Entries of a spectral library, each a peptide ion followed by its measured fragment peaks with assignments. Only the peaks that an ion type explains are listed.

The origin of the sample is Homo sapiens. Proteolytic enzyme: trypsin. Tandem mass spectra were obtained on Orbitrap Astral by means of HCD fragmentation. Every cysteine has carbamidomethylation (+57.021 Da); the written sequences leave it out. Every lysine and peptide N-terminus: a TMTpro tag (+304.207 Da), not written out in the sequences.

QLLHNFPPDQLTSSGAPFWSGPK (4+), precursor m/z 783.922
- 110.071 (22) (immonium H)
- 120.080 (15) (immonium F)
- 159.091 (79) (immonium W)
- 217.132 (30) (internal FP-CO)
- 245.128 (27) (internal FP)
- 303.201 (23) (y3^2+)
- 433.270 (19) (b1)
- 438.196 (14) (internal PPDQ)
- 451.320 (44) (y1)
- 529.306 (46) (b6^2+)
- 546.360 (20) (b2)
- 548.373 (100) (y2)
- 551.282 (16) (internal PPDQL)
- 561.813 (19) (y7^2+)
- 577.834 (28) (b7^2+)
- 605.393 (53) (y3)
- 659.440 (38) (b3)
- 674.412 (17) (y4-H2O)
- 683.882 (17) (b9^2+)
- 692.426 (71) (y4)
- 738.896 (16) (b10-H2O^2+)
- 739.393 (28) (b10-NH3^2+)
- 747.900 (53) (b10^2+)
- 779.422 (27) (prec-H2O^4+)
- 845.958 (21) (b12-H2O^2+)
- 878.507 (19) (y5)
- 910.542 (25) (b5)
- 962.012 (17) (b15-NH3^2+)
- 970.505 (17) (b15^2+)
- 1006.026 (20) (b16^2+)
- 1057.616 (75) (b6)
- 1128.084 (17) (b18^2+)
Estimated probability: 0.99

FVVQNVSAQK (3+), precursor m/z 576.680
- 159.076 (6) (internal SA)
- 186.124 (5) (internal NV-CO)
- 214.118 (3) (internal NV)
- 228.134 (6) (internal VQ)
- 243.108 (12) (internal QN)
- 281.679 (7) (y2-NH3^2+)
- 290.192 (4) (y2^2+)
- 305.214 (9) (intact tag)
- 325.712 (9) (y3^2+)
- 342.176 (5) (internal VQN)
- 369.226 (3) (y4^2+)
- 424.285 (5) (a1)
- 451.319 (50) (y1)
- 452.283 (31) (b1)
- 523.355 (5) (a2)
- 551.352 (100) (b2)
- 561.369 (4) (y2-H2O)
- 562.350 (12) (y2-NH3)
- 579.378 (26) (y2)
- 622.424 (4) (a3)
- 650.419 (86) (b3)
- 719.433 (3) (y4-H2O)
- 720.424 (3) (y4-NH3)
- 737.447 (44) (y4)
- 750.486 (4) (a4)
- 778.477 (29) (b4)
- 836.515 (4) (y5)
- 864.522 (5) (prec^2+)
- 892.523 (27) (b5)
- 991.597 (4) (b6)
Estimated probability: 0.99

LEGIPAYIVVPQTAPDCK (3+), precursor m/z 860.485
- 136.075 (41) (immonium Y)
- 141.103 (6) (internal PA-CO)
- 169.097 (22) (internal PA)
- 171.112 (4) (internal GI)
- 198.124 (5) (internal PQ-CO)
- 226.118 (8) (internal PQ)
- 277.153 (4) (internal YI)
- 309.154 (15) (internal PQT-H2O)
- 327.165 (10) (internal PQT)
- 332.159 (22) (internal PAY)
- 398.204 (4) (internal PQTA)
- 412.216 (21) (y4^2+)
- 418.296 (11) (b1)
- 445.242 (10) (internal IPAY)
- 451.319 (20) (y1)
- 547.341 (6) (b2)
- 604.361 (34) (b3)
- 610.813 (6) (y8^2+)
- 611.349 (21) (y2)
- 660.343 (4) (y9^2+)
- 689.449 (24) (a4)
- 717.444 (100) (b4)
- 726.378 (16) (y3)
- 823.430 (79) (y4)
- 885.538 (36) (b6)
- 894.467 (7) (y5)
- 995.513 (10) (y6)
- 1020.600 (7) (a7)
- 1048.600 (27) (b7)
- 1161.681 (11) (b8)
- 1220.626 (16) (y8)
Estimated probability: 0.99

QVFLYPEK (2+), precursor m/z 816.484
- 120.080 (10) (immonium F)
- 305.213 (15) (intact tag)
- 405.277 (31) (a1)
- 433.272 (100) (b1)
- 451.322 (30) (y1)
- 504.349 (16) (a2)
- 532.338 (64) (b2)
- 651.412 (17) (a3)
- 677.414 (72) (y3)
- 679.409 (29) (b3)
- 764.504 (16) (a4)
- 792.496 (34) (b4)
- 840.488 (26) (y4)
- 955.560 (11) (b5)
Estimated probability: 0.99

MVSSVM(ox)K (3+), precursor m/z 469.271
- 305.213 (44) (intact tag)
- 408.258 (9) (a1)
- 436.253 (70) (b1)
- 451.318 (100) (y1)
- 507.327 (11) (a2)
- 534.357 (54) (y2-CH4SO)
- 535.320 (22) (b2)
- 598.353 (24) (y2)
- 604.343 (15) (b3-H2O)
- 622.358 (24) (b3)
- 691.375 (40) (b4-H2O)
- 808.457 (11) (b5)
Estimated probability: 0.98